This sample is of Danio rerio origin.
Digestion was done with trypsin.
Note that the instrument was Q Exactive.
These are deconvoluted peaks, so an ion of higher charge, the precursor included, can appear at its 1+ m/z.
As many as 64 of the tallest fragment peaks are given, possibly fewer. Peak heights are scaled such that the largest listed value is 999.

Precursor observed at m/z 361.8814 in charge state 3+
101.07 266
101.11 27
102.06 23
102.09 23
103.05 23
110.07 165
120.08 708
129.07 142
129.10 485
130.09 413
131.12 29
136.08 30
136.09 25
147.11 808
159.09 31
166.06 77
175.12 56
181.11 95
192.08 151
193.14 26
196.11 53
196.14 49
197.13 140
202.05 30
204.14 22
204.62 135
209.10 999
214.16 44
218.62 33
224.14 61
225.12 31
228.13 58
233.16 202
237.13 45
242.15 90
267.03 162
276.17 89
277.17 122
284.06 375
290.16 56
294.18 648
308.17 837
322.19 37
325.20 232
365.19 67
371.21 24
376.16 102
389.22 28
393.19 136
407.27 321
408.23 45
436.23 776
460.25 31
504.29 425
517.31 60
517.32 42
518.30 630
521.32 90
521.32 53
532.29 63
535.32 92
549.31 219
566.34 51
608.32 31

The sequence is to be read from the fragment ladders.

The precursor at m/z 361.8814 with charge 3+ has a neutral mass of 1082.622 Da.

Reading the y ions from the C-terminus, with water plus a proton (19.018) as the start:
y1 147.11: +128.09 = K
y2 294.18: +147.07 = F
y3 407.27: +113.09 = L/I
y4 535.32: +128.05 = Q
Difference between MH+ and the last y ion: 548.31 = a gap, not read here

Starting from a proton (1.007), the b series reads from the N-terminus:
b2 209.10: +208.09 = tentatively A + H, order unknown
b3 308.17: +99.07 = V
b4 436.23: +128.06 = Q
b5 549.31: +113.08 = L/I

These steps get as far as <208.09>VQLQLFK, leaving the gaps open. L = Leu or Ile.

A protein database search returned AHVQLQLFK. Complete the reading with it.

AH accounts for the 208.09 gap (calc. 208.096).
Its calculated mass is 1082.624 Da, and the precursor gives 1082.622.

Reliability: 99%
Matched peaks: imm(Q) = 101.07, imm(K) = 101.11, imm(H) = 110.07, imm(F) = 120.08, y1-H2O = 129.10, y1-NH3 = 130.09, y1 = 147.11, a2 = 181.11, y3²⁺ = 204.14, b2 = 209.10, int(QL-CO) = 214.16, b4²⁺ = 218.62, int(VQ) = 228.13, int(HV) = 237.13, int(QL) = 242.15, y2-H2O = 276.17, b3-H2O = 290.16, y2 = 294.18, b3 = 308.17, int(HVQ) = 365.19, int(QLF) = 389.22, y3 = 407.27, a4 = 408.23, b4 = 436.23, y4-H2O = 517.31, y4-NH3 = 518.30, a5 = 521.32, b5-NH3 = 532.29, y4 = 535.32, b5 = 549.31